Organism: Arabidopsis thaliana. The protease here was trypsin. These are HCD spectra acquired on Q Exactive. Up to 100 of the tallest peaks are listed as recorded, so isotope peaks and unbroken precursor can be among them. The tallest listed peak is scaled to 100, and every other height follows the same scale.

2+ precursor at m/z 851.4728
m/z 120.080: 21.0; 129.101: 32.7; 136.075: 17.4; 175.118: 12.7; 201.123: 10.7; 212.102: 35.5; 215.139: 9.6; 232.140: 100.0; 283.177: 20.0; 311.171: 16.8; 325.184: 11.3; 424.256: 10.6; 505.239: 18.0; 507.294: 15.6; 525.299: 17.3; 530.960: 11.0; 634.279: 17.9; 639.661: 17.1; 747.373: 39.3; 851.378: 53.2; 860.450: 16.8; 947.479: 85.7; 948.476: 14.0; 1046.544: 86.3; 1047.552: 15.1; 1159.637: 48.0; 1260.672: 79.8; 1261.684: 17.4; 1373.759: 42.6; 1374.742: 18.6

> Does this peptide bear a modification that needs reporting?
No, none to report.

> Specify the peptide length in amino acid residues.
Number of residues: 17.

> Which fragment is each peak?
175.12 is y1; 232.14 is y2; 505.24 is y5; 634.28 is y6; 747.37 is y7; 860.45 is y8; 947.48 is y9; 1046.54 is y10; 1159.64 is y11; 1260.67 is y12; 1373.76 is y13; 212.10 is b3-H2O; 311.17 is b4-H2O; 424.26 is b5-H2O; 525.30 is b6-H2O; 201.12 is int TV; 215.14 is int LT; 948.48 is y9 M+1; 1047.55 is y10 M+1; 1261.68 is y12 M+1

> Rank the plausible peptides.
1. AGTVLTLVSLLESADGR: 99%

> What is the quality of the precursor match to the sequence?
Calculated m/z 851.4727 implies an error of +0.1 ppm.

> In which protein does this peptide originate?
Protein CELLULOSE SYNTHASE INTERACTIVE 1 (CSI1, F4IIM1), residues 826 to 842.

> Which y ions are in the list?
y1, y2, y5, y6, y7, y8, y9, y10, y11, y12 and y13.